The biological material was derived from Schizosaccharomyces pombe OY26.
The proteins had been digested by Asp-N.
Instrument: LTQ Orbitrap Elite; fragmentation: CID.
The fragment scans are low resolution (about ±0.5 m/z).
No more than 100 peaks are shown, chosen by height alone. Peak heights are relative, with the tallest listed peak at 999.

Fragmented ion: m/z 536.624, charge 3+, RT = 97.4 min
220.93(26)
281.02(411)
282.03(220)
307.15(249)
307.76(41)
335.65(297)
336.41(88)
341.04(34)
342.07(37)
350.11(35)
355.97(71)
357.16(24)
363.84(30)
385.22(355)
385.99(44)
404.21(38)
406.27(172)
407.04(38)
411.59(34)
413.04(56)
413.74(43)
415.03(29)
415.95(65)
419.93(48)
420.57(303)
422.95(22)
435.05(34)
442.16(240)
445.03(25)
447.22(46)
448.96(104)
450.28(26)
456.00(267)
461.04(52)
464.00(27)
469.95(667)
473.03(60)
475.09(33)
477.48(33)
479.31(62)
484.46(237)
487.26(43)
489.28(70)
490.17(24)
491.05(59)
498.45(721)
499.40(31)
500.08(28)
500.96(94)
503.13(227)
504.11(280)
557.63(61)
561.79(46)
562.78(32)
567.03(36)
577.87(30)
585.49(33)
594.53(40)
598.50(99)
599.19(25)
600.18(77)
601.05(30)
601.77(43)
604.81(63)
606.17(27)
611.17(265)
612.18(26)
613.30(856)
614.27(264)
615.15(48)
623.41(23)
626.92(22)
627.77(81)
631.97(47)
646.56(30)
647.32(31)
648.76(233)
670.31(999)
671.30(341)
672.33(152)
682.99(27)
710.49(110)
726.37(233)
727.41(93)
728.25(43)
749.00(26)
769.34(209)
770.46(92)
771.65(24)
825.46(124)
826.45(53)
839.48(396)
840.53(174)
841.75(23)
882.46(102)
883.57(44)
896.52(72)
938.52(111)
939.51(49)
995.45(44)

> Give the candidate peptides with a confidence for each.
{"DDRLLLIVGPC(+57.02)SLH": "99%"}

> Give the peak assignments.
  307.15 b5 2+ or y5 2+
  335.65 y6 2+
  385.22 y7 2+
  420.57 b7 2+
  442.16 y8 2+
  469.95 b8 2+
  498.45 y9 2+ or b9 2+
  611.17 y11 2+
  613.30 y5 or b5
  670.31 y6
  671.30 y6 isotope
  726.37 b6
  727.41 b6 isotope
  769.34 y7
  770.46 y7 isotope
  839.48 b7
  840.53 b7 isotope
  882.46 y8
  883.57 y8 isotope
  938.52 b8
  939.51 b8 isotope